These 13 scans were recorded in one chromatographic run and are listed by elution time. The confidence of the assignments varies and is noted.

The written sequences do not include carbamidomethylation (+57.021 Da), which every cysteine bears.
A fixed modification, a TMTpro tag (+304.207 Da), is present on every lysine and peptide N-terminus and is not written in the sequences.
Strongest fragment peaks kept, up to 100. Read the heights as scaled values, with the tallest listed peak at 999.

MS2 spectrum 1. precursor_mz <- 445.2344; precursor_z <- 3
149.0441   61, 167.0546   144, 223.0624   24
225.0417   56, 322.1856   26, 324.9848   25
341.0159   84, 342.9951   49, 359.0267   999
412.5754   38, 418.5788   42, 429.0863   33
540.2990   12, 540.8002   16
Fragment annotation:
322.19 → y2
412.58 → p-98^3+
Match: VRS(ph)GVEFR
Estimated confidence: 40%
Next best: anything else (confidence 60%)
Neutral mass: 1332.681 Da

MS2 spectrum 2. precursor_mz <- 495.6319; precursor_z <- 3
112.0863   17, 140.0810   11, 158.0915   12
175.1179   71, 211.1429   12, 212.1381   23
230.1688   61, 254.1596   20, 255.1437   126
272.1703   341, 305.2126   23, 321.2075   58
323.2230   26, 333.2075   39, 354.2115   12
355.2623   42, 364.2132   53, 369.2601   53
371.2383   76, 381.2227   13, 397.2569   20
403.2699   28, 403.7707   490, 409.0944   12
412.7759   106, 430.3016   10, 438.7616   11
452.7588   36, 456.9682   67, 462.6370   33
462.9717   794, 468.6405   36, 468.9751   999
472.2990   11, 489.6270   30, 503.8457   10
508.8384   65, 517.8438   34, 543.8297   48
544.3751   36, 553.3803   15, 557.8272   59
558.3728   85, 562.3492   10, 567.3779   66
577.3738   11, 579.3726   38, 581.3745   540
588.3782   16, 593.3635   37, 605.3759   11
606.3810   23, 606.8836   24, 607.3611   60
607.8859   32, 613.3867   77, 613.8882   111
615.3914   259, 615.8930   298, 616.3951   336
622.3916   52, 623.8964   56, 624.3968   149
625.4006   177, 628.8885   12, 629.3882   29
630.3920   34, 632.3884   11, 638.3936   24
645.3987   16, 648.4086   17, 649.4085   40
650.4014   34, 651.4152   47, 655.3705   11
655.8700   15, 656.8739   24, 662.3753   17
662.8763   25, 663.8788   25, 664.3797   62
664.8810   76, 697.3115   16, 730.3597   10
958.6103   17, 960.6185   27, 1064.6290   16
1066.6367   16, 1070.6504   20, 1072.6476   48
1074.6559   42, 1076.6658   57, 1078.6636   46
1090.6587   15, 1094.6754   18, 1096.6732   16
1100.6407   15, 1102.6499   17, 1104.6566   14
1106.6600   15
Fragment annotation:
175.12 → y1
272.17 → y2
371.24 → y3
581.37 → y5
369.26 → b1^2+
452.76 → b2^2+
557.83 → b4^2+
607.36 → b5^2+
158.09 → y1-17
254.16 → y2-18
255.14 → y2-17
354.21 → y3-17
650.40 → y6-98
730.36 → y6-18
403.77 → b2-98^2+
508.84 → b4-98^2+
558.37 → b5-98^2+
462.97 → p-98^3+
489.63 → p-18^3+
112.09 → Imm-R-17
305.21 → intact tag
Match: KS(ph)PLVPR
Estimated confidence: 99%
Mods: phosphorylation on S2
Neutral mass: 1483.874 Da

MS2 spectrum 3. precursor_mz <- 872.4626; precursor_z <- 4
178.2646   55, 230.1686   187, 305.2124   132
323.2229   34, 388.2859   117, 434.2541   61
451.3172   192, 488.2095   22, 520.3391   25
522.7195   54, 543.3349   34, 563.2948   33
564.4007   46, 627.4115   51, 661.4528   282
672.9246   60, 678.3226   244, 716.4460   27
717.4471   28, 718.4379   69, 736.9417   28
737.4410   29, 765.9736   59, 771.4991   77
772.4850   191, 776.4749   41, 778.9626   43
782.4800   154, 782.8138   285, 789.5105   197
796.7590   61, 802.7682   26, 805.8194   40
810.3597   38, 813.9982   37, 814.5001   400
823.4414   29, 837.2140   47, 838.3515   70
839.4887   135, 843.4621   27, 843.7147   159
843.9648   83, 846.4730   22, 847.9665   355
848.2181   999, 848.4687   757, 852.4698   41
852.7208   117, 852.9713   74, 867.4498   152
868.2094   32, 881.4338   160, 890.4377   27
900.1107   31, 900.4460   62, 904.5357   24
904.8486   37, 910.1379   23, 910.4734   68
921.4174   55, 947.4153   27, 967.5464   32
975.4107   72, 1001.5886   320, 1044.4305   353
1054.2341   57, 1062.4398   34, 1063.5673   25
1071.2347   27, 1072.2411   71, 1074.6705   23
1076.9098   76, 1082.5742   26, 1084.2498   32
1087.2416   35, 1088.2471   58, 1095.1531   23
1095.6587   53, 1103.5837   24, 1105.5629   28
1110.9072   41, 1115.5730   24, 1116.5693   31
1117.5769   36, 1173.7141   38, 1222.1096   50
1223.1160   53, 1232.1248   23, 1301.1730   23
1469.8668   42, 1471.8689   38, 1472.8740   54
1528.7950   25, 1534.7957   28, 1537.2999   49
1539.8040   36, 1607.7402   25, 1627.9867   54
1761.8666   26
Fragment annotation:
451.32 → y1
564.40 → y2
661.45 → y3
789.51 → y4
904.54 → y5
1001.59 → y6
717.45 → y7^2+
765.97 → y8^2+
1627.99 → y9
814.50 → y9^2+
543.33 → y9^3+
716.45 → y11^3+
782.48 → y13^3+
434.25 → b1
563.29 → b2
678.32 → b3
838.35 → b4
975.41 → b5
488.21 → b5^2+
900.11 → b15^3+
771.50 → y4-18
772.49 → y4-17
1044.43 → b6-98
522.72 → b6-98^2+
1761.87 → b10-98
881.43 → b10-98^2+
921.42 → b10-18^2+
810.36 → a4
947.42 → a5
847.97 → p-98^4+
868.21 → p-17^4+
627.41 → int. KPP
718.44 → int. PTSK
839.49 → int. PPKPD
967.55 → int. PPKPDQ
305.21 → intact tag
782.81 → y13^3+ iso1
848.22 → p-98^4+ iso1
848.47 → p-98^4+ iso2
900.45 → b15^3+ iso1
Match: EEDCHS(ph)PTSKPPKPDQPLK
Estimated confidence: 90%
Mods: phosphorylation on S6
Neutral mass: 3485.821 Da

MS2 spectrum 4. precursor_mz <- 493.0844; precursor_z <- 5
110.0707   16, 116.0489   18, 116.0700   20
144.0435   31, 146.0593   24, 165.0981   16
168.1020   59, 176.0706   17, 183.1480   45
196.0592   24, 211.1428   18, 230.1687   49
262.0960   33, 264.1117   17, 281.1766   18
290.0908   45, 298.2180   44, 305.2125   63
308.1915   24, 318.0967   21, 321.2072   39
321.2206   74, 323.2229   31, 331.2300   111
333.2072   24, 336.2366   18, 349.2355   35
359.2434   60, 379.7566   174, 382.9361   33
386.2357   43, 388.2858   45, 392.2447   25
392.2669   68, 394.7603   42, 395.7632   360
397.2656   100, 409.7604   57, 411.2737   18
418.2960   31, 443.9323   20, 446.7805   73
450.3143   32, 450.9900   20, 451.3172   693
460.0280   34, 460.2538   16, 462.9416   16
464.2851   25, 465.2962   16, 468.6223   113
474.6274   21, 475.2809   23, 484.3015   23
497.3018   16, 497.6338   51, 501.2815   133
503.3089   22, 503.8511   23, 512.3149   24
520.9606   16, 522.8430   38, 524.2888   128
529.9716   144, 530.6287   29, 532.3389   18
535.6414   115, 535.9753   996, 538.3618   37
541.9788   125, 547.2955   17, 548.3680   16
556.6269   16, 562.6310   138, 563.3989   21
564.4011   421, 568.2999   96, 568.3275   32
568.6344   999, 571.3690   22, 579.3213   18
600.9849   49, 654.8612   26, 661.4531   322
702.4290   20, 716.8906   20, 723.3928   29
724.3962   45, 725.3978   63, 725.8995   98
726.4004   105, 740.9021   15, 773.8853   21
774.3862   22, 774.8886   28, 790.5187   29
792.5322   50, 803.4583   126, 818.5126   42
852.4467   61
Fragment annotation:
451.32 → y1
564.40 → y2
661.45 → y3
331.23 → y3^2+
379.76 → y4^2+
503.85 → b3^2+
336.24 → b3^3+
443.93 → b6^3+
462.94 → b7^3+
501.28 → b8^3+
852.45 → b10^2+
568.63 → b10^3+
600.98 → b11^3+
538.36 → b4-98^2+
702.43 → b8-98^2+
803.46 → b10-98^2+
183.15 → int. PL-28
211.14 → int. PL
305.21 → intact tag
Match: RKLS(ph)VGGDSDPPLK
Estimated confidence: 95%
Mods: phosphorylation on S4
Neutral mass: 2460.386 Da

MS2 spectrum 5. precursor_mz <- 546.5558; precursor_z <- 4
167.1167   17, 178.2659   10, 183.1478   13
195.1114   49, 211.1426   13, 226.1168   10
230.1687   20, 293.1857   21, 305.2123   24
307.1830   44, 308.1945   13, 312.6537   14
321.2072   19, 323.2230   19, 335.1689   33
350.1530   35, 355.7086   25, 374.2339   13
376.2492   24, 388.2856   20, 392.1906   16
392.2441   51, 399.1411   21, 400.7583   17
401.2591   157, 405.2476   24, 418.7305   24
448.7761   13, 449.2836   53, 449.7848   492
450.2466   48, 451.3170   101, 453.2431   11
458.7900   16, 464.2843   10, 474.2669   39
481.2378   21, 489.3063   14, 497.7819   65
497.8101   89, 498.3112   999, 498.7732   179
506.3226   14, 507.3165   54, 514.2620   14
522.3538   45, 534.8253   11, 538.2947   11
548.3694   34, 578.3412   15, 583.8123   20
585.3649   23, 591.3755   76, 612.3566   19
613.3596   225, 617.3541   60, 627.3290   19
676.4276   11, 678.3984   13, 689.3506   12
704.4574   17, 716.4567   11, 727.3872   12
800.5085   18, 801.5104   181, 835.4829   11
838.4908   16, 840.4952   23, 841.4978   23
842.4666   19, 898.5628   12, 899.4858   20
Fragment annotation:
451.32 → y1
548.37 → y2
583.81 → y7^2+
627.33 → y8^2+
727.39 → y10^2+
392.24 → b1
617.35 → b3
534.83 → y7-98^2+
578.34 → y8-98^2+
678.40 → y10-98^2+
305.21 → intact tag
Match: SPQLSLSPRPTS(ph)PK
Estimated confidence: 70%
Next best: SPQLSLSPRPT(ph)SPK (confidence 10%); anything else (confidence 20%)
Neutral mass: 2182.194 Da

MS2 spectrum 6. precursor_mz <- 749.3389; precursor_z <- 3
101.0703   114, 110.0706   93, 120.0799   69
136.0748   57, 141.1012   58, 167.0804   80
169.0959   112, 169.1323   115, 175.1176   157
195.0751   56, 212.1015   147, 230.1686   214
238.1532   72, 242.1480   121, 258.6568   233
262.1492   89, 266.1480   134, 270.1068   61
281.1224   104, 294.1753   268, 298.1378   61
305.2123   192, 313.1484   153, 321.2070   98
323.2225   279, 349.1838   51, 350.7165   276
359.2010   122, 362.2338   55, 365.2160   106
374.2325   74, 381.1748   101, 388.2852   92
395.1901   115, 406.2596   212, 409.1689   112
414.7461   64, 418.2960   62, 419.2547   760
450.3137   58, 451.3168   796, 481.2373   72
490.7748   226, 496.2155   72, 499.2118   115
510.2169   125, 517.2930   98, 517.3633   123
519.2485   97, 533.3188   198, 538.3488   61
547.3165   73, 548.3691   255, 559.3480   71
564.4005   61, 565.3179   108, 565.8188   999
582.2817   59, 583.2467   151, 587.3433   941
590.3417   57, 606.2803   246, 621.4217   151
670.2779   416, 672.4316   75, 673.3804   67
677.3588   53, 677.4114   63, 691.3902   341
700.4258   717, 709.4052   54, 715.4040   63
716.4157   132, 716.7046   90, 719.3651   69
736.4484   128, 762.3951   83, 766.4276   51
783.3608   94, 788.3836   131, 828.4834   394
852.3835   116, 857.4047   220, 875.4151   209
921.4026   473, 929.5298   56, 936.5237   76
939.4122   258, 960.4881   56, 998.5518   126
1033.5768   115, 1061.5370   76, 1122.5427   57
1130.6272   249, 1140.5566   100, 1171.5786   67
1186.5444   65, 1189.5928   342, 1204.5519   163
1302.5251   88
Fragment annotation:
175.12 → y1
262.15 → y2
496.22 → y4
583.25 → y5
670.28 → y6
783.36 → y7
419.25 → b1
587.34 → b3
700.43 → b4
828.48 → b5
929.53 → b6
519.25 → y5-64
606.28 → y6-64
719.37 → y7-64
852.38 → y8-98
939.41 → y9-98
998.55 → b7-98
559.35 → a3
672.43 → a4
101.07 → Imm-Q
305.21 → intact tag
Match: NPALQTS(ph)LSS(ph)LSSSM(ox)SR
Estimated confidence: 75%
Next best: NPALQTS(ph)LS(ph)SLSSSM(ox)SR (confidence 15%)
Neutral mass: 2244.995 Da

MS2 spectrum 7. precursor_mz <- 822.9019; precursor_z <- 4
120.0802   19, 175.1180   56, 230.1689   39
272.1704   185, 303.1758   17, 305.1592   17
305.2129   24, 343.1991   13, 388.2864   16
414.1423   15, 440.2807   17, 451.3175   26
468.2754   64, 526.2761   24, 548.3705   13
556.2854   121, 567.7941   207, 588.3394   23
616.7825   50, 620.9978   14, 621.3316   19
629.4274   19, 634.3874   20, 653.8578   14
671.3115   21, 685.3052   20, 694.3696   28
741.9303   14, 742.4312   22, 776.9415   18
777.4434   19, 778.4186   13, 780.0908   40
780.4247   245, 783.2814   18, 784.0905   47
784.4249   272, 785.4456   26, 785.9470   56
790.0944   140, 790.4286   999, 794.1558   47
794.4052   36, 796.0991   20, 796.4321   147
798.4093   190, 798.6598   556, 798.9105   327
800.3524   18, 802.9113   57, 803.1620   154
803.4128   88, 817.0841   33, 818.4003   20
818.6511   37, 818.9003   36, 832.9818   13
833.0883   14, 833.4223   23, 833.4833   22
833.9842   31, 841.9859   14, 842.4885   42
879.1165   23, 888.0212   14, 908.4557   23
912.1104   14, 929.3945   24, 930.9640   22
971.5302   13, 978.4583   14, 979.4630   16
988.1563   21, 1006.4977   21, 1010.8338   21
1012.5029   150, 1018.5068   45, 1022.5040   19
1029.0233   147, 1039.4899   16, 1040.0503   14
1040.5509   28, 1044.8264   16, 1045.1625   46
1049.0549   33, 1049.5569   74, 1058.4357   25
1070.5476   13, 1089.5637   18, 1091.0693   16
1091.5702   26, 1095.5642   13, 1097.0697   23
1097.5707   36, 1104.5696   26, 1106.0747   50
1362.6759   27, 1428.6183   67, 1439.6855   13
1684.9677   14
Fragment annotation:
175.12 → y1
556.29 → y4
671.31 → y5
800.35 → y6
929.39 → y7
1058.44 → y8
1428.62 → y12
930.96 → y13^2+
1029.02 → y15^2+
468.28 → b1
694.37 → b3
526.28 → b6^2+
616.78 → b7^2+
621.00 → b10^3+
305.16 → y2-17
1070.55 → y16-98^2+
567.79 → b7-98^2+
440.28 → a1
798.41 → p-98^4+
818.40 → p-18^4+
818.65 → p-17^4+
120.08 → Imm-F
305.21 → intact tag
621.33 → b10^3+ iso1
798.66 → p-98^4+ iso1
798.91 → p-98^4+ iso2
818.90 → p-17^4+ iso1
Match: YPESNRT(ph)PVKPSSVEEEDSFFR
Estimated confidence: 98%
Mods: phosphorylation on T7
Neutral mass: 3287.578 Da

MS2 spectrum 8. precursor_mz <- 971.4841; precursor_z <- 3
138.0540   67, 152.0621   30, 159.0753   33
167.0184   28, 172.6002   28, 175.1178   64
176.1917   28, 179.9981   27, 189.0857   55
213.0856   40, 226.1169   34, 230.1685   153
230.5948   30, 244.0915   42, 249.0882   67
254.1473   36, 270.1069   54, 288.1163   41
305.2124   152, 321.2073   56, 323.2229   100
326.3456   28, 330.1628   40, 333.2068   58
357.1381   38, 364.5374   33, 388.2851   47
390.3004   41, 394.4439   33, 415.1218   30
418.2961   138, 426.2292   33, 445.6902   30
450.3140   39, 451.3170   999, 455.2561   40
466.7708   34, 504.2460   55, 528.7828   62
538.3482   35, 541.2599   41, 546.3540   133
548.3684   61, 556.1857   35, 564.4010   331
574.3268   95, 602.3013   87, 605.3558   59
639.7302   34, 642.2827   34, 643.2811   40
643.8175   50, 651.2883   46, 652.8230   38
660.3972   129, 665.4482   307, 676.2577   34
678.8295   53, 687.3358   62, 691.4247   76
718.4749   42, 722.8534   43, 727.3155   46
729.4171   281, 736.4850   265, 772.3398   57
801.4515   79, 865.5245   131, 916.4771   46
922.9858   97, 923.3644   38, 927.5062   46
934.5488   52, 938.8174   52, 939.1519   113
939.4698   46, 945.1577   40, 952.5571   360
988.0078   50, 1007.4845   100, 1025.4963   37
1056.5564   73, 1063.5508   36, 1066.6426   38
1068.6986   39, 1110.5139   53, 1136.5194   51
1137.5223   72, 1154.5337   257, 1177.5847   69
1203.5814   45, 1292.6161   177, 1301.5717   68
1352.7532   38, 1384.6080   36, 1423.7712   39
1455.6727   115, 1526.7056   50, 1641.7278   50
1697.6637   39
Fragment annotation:
451.32 → y1
564.40 → y2
665.45 → y3
736.49 → y4
865.52 → y5
952.56 → y6
1352.75 → y10
418.30 → b1
546.35 → b2
660.40 → b3
1025.50 → b6
1154.53 → b7
1301.57 → b8
718.47 → y4-18
934.55 → y6-18
729.42 → b4-98
1007.48 → b6-18
1056.56 → b7-98
1136.52 → b7-18
1384.61 → b9-18
390.30 → a1
938.82 → p-98^3+
159.08 → int. SA
189.09 → int. TS
249.09 → int. M(ox)T
270.11 → int. SAE-18
288.12 → int. SAE
330.16 → int. ISE
305.21 → intact tag
939.15 → p-98^3+ iso1
1137.52 → b7-18 iso1
Match: LQNS(ph)PTEM(ox)TSAEGTISEATIK
Estimated confidence: 99%
Mods: phosphorylation on S4 and oxidation on M8
Neutral mass: 2911.430 Da

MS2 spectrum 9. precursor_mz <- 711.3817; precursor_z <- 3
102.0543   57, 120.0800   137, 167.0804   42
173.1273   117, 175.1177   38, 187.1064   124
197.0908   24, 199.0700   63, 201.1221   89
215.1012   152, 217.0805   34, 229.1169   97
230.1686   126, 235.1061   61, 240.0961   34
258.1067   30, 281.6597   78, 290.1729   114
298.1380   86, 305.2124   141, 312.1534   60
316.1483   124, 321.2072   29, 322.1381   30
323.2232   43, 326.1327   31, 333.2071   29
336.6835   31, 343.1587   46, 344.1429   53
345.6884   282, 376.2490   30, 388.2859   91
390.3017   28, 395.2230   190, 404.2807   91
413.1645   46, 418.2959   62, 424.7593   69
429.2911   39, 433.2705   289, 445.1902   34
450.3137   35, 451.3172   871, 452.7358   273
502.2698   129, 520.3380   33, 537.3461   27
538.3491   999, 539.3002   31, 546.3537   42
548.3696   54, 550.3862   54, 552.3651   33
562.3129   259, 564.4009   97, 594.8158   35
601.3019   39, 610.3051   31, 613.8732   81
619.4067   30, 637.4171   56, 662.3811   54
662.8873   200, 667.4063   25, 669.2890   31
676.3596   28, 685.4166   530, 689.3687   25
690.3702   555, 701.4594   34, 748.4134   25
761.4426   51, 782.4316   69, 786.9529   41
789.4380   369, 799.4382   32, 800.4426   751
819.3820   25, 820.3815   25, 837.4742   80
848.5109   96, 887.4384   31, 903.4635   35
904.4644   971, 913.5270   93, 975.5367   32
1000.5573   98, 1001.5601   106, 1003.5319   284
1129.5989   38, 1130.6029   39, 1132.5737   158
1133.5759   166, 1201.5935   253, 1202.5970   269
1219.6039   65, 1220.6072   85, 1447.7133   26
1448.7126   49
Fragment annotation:
451.32 → y1
538.35 → y2
685.42 → y3
800.44 → y4
913.53 → y5
1000.56 → y6
1129.60 → y7
433.27 → b1
562.31 → b2
690.37 → b3
789.44 → b4
904.46 → b5
1003.53 → b6
1132.57 → b7
1219.60 → b8
1447.71 → b10
520.34 → y2-18
667.41 → y3-18
782.43 → y4-18
887.44 → b5-17
1201.59 → b8-18
662.38 → a3
761.44 → a4
975.54 → a6
173.13 → int. SI-28
187.11 → int. VD-28
199.07 → int. ES-18
201.12 → int. SI
215.10 → int. VD
217.08 → int. ES
229.12 → int. VE
235.11 → int. FS
240.10 → int. EQ-18
258.11 → int. EQ
298.14 → int. VES-18
316.15 → int. VES
326.13 → int. DVE-18
343.16 → int. QVD
344.14 → int. DVE
445.19 → int. ESID
102.05 → Imm-E
120.08 → Imm-F
305.21 → intact tag
1001.56 → y6 iso1
1130.60 → y7 iso1
1133.58 → b7 iso1
1202.60 → b8-18 iso1
1220.61 → b8 iso1
Match: QEQVDVESIDFSK
Estimated confidence: 99%
Mods: only the fixed ones
Neutral mass: 2131.123 Da

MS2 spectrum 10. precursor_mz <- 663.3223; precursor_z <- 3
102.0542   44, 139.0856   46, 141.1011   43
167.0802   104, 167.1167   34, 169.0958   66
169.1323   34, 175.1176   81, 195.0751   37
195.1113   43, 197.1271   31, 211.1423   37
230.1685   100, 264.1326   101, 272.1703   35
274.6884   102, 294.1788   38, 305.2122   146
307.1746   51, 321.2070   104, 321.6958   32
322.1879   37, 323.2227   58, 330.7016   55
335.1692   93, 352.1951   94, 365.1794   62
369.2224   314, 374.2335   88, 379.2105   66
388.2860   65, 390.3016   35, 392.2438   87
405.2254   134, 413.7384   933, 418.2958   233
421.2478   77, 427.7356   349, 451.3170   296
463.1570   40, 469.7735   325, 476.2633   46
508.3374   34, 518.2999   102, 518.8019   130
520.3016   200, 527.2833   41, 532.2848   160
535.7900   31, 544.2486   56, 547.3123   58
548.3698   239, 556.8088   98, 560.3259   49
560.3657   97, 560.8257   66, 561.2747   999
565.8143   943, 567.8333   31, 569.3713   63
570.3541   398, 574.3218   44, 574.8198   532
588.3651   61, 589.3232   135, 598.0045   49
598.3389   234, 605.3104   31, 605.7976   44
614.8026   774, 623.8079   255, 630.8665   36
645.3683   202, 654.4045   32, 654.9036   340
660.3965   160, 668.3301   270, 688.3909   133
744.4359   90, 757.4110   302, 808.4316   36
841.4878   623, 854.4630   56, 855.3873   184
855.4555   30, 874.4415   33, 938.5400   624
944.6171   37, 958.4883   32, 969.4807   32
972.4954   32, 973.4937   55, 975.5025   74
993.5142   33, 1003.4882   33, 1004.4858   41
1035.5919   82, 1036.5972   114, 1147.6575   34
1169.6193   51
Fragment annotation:
175.12 → y1
272.17 → y2
369.22 → y3
532.28 → y4
645.37 → y5
744.44 → y6
841.49 → y7
421.25 → y7^2+
938.54 → y8
469.77 → y8^2+
1035.59 → y9
518.30 → y9^2+
392.24 → b1
520.30 → b2
352.20 → y3-17
589.32 → b3-98
688.39 → b4-98
855.39 → b5-98
294.18 → int. PPV
305.21 → intact tag
518.80 → y9^2+ iso1
Match: SQS(ph)VS(ph)PPPVLYPPR
Estimated confidence: 98%
Mods: phosphorylation on S3 and phosphorylation on S5
Neutral mass: 1986.945 Da

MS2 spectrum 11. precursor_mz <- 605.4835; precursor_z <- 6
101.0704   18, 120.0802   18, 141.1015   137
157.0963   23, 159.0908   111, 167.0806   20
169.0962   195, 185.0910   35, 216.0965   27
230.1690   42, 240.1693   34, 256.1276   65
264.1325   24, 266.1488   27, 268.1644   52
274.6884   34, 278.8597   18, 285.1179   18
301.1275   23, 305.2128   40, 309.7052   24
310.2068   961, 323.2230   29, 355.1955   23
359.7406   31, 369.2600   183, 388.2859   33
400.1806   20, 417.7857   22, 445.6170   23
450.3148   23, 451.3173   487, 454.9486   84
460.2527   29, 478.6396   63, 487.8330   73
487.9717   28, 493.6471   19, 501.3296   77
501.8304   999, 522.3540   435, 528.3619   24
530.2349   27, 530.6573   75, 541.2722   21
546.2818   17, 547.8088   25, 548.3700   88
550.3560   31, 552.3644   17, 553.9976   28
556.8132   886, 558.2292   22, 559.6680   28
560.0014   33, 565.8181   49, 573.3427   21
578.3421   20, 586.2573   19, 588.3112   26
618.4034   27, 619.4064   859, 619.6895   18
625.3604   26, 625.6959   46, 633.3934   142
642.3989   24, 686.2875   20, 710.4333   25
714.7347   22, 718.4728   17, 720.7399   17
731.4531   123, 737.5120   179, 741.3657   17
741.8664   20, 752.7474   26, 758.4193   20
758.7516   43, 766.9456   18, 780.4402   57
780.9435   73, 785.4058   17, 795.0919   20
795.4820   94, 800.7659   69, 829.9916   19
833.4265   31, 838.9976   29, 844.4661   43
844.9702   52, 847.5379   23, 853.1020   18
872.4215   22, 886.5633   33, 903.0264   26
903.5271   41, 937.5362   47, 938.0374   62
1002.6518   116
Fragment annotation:
451.32 → y1
522.35 → y2
619.41 → y3
310.21 → y3^2+
718.47 → y4
359.74 → y4^2+
886.56 → y6
737.51 → b1
369.26 → b1^2+
417.79 → b2^2+
1002.65 → b4
501.83 → b4^2+
550.36 → b5^2+
780.44 → b9^2+
844.47 → b10^2+
633.39 → b7-98^2+
731.45 → b9-98^2+
795.48 → b10-98^2+
839.00 → b11-98^2+
903.03 → b12-98^2+
141.10 → int. PA-28
157.10 → int. SP-28
167.08 → int. SP-18
169.10 → int. PA
185.09 → int. SP
216.10 → int. QS
266.15 → int. PPA
268.16 → int. PAV
301.13 → int. NW
400.18 → int. SQSP
460.25 → int. PPAPP
558.23 → int. PPS(ph)PV
586.26 → int. PSTNW
686.29 → int. PPS(ph)PVQ
101.07 → Imm-Q
159.09 → Imm-W
305.21 → intact tag
780.94 → b9^2+ iso1
844.97 → b10^2+ iso1
903.53 → b12-98^2+ iso1
Match: KPPAPPS(ph)PVQSQSPSTNWS(ph)PAVPAK
Estimated confidence: 65%
Next best: KPPAPPS(ph)PVQSQS(ph)PSTNWSPAVPAK (confidence 20%); KPPAPPS(ph)PVQSQSPS(ph)TNWSPAVPAK (confidence 5%)
Neutral mass: 3626.857 Da

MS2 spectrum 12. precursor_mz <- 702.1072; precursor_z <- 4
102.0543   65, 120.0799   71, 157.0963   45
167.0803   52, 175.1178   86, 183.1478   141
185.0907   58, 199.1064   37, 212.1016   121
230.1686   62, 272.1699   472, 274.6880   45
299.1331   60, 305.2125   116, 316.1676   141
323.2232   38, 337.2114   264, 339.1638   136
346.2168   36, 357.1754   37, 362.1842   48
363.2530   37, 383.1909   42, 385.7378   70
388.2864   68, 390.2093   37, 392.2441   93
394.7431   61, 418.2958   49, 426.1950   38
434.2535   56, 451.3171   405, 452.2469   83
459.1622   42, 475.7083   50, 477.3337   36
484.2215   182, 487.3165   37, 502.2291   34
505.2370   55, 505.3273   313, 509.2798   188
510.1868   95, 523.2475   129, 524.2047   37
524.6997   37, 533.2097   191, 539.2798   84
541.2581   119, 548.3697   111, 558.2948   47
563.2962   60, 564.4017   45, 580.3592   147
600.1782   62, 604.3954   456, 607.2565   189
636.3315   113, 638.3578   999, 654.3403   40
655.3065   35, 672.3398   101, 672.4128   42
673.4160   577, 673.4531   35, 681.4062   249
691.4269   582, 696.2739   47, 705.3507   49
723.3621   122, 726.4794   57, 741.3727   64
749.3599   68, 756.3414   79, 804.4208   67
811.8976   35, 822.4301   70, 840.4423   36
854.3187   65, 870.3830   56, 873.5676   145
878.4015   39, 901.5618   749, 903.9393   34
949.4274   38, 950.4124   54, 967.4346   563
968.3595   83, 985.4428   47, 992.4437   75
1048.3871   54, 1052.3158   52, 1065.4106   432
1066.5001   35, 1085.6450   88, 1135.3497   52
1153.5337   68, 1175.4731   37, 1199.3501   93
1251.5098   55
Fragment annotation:
175.12 → y1
272.17 → y2
607.26 → y5
854.32 → y7
968.36 → y8
1065.41 → y9
533.21 → y9^2+
1251.51 → y11
392.24 → b1
505.33 → b2
604.40 → b3
691.43 → b4
901.56 → b6
1085.65 → b8
509.28 → y5-98
756.34 → y7-98
870.38 → y8-98
967.43 → y9-98
1048.39 → y9-17
484.22 → y9-98^2+
524.20 → y9-18^2+
524.70 → y9-17^2+
1066.50 → y10-98
1153.53 → y11-98
811.90 → y16-98^2+
903.94 → y18-98^2+
487.32 → b2-18
673.42 → b4-18
477.33 → a2
873.57 → a6
157.10 → int. SP-28
167.08 → int. SP-18
185.09 → int. SP
199.11 → int. PT
212.10 → int. PN
299.13 → int. PNS
357.18 → int. PTGT
383.19 → int. PSPT
459.16 → int. PNSC
541.26 → int. PSPTGT
305.21 → intact tag
Match: SLVSPIPSPTGTISVPNSCPAS(ph)PR
Estimated confidence: 95%
Mods: phosphorylation on S22
Neutral mass: 2804.400 Da

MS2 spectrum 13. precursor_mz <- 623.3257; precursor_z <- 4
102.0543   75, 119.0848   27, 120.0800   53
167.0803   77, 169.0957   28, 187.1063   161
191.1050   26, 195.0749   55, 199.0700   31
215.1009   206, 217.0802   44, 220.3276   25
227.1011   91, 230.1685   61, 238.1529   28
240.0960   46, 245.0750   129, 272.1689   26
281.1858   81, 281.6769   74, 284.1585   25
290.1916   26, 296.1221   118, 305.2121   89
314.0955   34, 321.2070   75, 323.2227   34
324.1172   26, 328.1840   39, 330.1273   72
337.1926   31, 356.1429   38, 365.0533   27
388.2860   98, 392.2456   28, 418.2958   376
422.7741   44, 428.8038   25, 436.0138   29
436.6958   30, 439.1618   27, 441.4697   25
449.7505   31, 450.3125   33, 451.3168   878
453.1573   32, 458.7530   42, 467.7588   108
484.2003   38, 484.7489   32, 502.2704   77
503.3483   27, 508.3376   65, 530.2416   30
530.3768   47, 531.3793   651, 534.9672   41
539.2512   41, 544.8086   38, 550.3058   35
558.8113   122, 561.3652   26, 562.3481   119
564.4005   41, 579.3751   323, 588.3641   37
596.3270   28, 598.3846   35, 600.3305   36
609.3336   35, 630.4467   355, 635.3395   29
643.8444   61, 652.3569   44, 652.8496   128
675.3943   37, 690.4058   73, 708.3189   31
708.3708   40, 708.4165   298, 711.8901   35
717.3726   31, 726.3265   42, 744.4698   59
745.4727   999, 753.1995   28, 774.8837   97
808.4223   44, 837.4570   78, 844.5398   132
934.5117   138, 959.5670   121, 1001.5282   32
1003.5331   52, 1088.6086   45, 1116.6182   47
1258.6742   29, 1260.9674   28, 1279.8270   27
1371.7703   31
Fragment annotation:
451.32 → y1
579.38 → y2
290.19 → y2^2+
708.42 → y3
837.46 → y4
934.51 → y5
467.76 → y5^2+
418.30 → b1
531.38 → b2
630.45 → b3
745.47 → b4
844.54 → b5
959.57 → b6
1088.61 → b7
561.37 → y2-18
562.35 → y2-17
281.68 → y2-17^2+
690.41 → y3-18
458.75 → y5-18^2+
1003.53 → y6-98
502.27 → y6-98^2+
1116.62 → y7-98
558.81 → y7-98^2+
609.33 → y8-98^2+
652.85 → y9-98^2+
717.37 → y10-98^2+
774.88 → y11-98^2+
1258.67 → b9-18
1371.77 → b10-18
187.11 → int. VD-28
199.07 → int. ES-18
215.10 → int. VD
217.08 → int. ES
227.10 → int. PE
245.08 → int. DE
328.18 → int. LVD
330.13 → int. DVD
356.14 → int. PEE
484.20 → int. PEEQ
102.05 → Imm-E
305.21 → intact tag
Match: LLVDVDESTLS(ph)PEEQK
Estimated confidence: 99%
Mods: phosphorylation on S11
Neutral mass: 2489.274 Da

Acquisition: Phosphoproteomics runs (pSer/pThr/pTyr) of TMT-labelled multiplexed samples, acquired in several TMT batches, each fractionated before LC-MS. The enzyme used for digestion was trypsin. Note that fragmentation was by HCD.